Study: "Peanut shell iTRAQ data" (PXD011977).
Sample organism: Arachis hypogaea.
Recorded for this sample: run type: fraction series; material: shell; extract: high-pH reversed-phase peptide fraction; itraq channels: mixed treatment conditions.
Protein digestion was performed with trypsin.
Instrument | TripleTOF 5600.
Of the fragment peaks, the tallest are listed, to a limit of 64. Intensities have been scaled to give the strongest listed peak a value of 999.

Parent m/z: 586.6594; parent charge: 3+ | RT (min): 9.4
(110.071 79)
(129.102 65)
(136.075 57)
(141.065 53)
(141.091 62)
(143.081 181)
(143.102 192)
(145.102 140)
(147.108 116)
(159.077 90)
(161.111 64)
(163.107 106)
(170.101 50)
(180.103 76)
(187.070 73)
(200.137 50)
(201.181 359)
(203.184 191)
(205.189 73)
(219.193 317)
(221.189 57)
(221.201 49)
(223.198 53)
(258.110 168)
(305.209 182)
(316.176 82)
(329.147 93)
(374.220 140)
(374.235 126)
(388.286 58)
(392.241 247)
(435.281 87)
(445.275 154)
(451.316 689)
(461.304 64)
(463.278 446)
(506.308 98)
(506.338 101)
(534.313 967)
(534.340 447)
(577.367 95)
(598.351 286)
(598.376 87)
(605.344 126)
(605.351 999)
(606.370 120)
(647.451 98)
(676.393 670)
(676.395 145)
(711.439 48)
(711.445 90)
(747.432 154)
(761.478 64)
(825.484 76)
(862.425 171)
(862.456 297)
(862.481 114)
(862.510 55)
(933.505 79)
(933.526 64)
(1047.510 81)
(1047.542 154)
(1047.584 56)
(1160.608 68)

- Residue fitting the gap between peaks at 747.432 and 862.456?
  The two peaks differ by 115.024; this matches aspartate (D), residue mass 115.027.

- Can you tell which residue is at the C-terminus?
  The residue is lysine (K).

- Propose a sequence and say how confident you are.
  [iTRAQ8plex]-SAAAAADANLM[Oxidation]K[iTRAQ8plex]
Estimated probability: 99%

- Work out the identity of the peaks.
  143.081 int. AA, 159.077 int. AD-CO, 187.070 int. AD, 258.110 int. AAD, 305.209 cleaved tag, 329.147 int. AAAD, 392.241 b1, 435.281 a2, 445.275 b2-H2O, 451.316 y1, 463.278 b2, 534.313 b3, 598.351 y2, 605.351 b4, 676.393 b5, 711.439 y3, 747.432 b6, 761.478 y4-CH4SO, 825.484 y4, 862.456 b7, 933.505 b8, 1047.542 b9, 1160.608 b10

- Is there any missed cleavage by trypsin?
  None were missed.